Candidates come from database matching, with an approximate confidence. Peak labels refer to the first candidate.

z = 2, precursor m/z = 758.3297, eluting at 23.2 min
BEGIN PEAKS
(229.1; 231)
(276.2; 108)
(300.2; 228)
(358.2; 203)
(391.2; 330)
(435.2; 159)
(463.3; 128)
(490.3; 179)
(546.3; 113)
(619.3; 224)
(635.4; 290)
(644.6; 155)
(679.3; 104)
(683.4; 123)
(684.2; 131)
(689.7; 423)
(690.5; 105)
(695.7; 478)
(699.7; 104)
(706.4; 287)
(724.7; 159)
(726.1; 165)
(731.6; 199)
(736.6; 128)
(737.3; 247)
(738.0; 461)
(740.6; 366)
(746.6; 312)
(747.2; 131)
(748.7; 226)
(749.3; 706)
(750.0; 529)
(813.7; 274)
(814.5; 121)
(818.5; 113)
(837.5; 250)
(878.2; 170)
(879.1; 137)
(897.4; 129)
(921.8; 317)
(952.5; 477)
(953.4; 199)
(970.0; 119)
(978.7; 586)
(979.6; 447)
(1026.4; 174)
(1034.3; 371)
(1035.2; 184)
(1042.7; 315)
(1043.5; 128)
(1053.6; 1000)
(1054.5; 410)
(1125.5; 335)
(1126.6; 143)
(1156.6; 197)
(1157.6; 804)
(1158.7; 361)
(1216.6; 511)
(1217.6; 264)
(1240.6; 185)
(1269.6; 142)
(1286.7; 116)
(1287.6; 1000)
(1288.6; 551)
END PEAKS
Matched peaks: 229.1 = b2+ | 276.2 = y2+ | 300.2 = b3+ | 391.2 = y3+ | 435.2 = a4+ | 463.3 = b4+ | 490.3 = y4+ | 546.3 = b5-H2O+ | 619.3 = y5+ | 644.6 = y11++ | 679.3 = b6+ | 749.3 = p-H2O++ | 837.5 = y7+ | 897.4 = b8+ | 952.5 = y8+ | 953.4 = y8+ 13C | 1026.4 = b9+ | 1053.6 = y9+ | 1054.5 = y9+ 13C | 1125.5 = b10+ | 1126.6 = b10+ 13C | 1216.6 = y10+ | 1217.6 = y10+ 13C | 1240.6 = b11+ | 1287.6 = y11+ | 1288.6 = y11+ 13C
Sequences that fit:
- VEAYTDSMEVDEK [confident, 99%]
Monoisotopic mass: 1514.6447 Da; Error: +0.1 ppm; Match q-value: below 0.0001; Observed mass: 1514.645 Da

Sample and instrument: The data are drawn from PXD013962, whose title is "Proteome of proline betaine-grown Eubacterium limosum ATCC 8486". Organism(s): Eubacterium limosum. Sample conditions: strain: ATCC 8486; material: cells; medium: defined medium with 50 mM proline betaine; treatment: growth substrate proline betaine. The digesting enzyme was trypsin. Spectrometer: Orbitrap Fusion. MS2 resolution: low (0.5 m/z tolerance).